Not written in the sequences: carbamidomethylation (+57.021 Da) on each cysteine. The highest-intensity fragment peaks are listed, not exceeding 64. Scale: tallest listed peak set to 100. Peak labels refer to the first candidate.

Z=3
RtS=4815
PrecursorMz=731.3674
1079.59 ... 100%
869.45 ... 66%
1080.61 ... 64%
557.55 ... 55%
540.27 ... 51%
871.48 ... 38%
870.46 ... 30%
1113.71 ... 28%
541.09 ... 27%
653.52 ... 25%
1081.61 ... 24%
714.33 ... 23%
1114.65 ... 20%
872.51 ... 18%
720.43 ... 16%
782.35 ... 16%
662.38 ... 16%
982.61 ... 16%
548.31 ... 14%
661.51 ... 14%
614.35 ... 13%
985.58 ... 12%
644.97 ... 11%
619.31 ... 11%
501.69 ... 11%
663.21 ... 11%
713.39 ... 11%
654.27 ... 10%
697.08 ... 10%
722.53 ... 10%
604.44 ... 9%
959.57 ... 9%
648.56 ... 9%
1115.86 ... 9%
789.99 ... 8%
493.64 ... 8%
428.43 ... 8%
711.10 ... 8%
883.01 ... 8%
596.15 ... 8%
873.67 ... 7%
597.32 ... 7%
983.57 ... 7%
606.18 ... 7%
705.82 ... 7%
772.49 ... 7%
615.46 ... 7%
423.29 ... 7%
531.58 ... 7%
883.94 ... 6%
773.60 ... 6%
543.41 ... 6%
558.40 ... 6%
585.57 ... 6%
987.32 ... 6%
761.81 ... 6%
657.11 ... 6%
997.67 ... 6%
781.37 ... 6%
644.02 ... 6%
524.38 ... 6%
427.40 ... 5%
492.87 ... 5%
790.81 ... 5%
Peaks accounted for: 423.29 (y3), 524.38 (y4), 782.35 (y6), 869.45 (y7), 982.61 (y8), 1079.59 (y9), 540.27 (y9²⁺), 604.44 (y10²⁺), 661.51 (y11²⁺), 711.10 (y12²⁺), 789.99 (y14²⁺), 883.01 (y15²⁺), 428.43 (b4), 614.35 (b5), 772.49 (b7), 871.48 (b8), 985.58 (b9), 493.64 (b9²⁺), 1113.71 (b10), 557.55 (b10²⁺), 662.38 (b12²⁺), 548.31 (b10-H2O²⁺), 697.08 (b13-H2O²⁺), 615.46 (b5 M+1), 870.46 (y7 M+1), 872.51 (b8 M+1), 983.57 (y8 M+1), 1080.61 (y9 M+1), 1114.65 (b10 M+1)
Candidate: AKIDWGTVNQPISEETFEK
Conf.: confident
Other candidates: none found
Modifications: none | Elemental formula: C98H150N24O33 | Error: +0.3 ppm | Intensity explained: 66% | Protein match: Phosphoenolpyruvate carboxykinase (ATP) (pckA, A0A7V9Z4I8) | Species: Thermaerobacillus caldiproteolyticus

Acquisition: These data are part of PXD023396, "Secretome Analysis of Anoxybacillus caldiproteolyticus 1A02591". Biological source: Thermaerobacillus caldiproteolyticus. Sample conditions: strain: 1A02591; material: culture supernatant (secretome); medium: casein medium (0.3% casein, 0.2% yeast extract, artificial seawater, pH 7.5); time: 12 h growth at 55°C; extract: TCA/acetone precipitated proteins, trypsin digest; genome: JAEILW000000000. The digesting enzyme was trypsin. Instrument: LTQ Orbitrap Elite (fragmentation by CID). MS2 resolution: low (0.5 m/z tolerance).